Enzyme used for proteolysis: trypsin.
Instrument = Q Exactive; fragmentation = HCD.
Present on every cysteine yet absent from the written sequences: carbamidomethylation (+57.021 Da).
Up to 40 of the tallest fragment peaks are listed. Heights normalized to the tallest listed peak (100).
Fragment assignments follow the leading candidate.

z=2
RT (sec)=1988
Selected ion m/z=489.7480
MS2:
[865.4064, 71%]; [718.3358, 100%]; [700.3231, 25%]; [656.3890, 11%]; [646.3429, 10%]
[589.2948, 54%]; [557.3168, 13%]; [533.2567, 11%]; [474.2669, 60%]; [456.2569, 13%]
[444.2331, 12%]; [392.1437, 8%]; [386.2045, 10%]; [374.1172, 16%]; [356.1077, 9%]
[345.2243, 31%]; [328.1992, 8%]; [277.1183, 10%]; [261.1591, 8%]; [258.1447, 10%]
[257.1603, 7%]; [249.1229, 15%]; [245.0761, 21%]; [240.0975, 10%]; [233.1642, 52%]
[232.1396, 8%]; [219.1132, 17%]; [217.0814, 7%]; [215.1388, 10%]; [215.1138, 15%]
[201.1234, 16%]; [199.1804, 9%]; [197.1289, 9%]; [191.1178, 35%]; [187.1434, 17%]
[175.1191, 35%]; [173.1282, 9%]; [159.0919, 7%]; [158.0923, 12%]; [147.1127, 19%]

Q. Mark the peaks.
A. 175.1191: y1 | 232.1396: y2 | 345.2243: y3 | 474.2669: y4 | 589.2948: y5 | 718.3358: y6 | 865.4064: y7 | 261.1591: b2 | 158.0923: y1-17 | 215.1138: y2-17 | 328.1992: y3-17 | 456.2569: y4-18 | 700.3231: y6-18 | 233.1642: a2 | 217.0814: internal ED-28 | 245.0761: internal ED | 249.1229: internal FE-28 | 277.1183: internal FE | 356.1077: internal EDE-18 | 374.1172: internal EDE | 392.1437: internal FED

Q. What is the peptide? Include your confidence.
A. IFEDEIGR, very strong, 99%

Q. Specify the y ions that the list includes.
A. y1, y2, y3, y4, y5, y6 and y7.

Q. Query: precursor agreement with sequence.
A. With a calculated m/z of 489.7482, the error comes to -0.4 ppm.

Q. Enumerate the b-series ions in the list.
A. b2.

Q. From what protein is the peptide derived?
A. Eukaryotic translation initiation factor 3 subunit I (TIF34, A0A175VYL3), residues 276 to 283.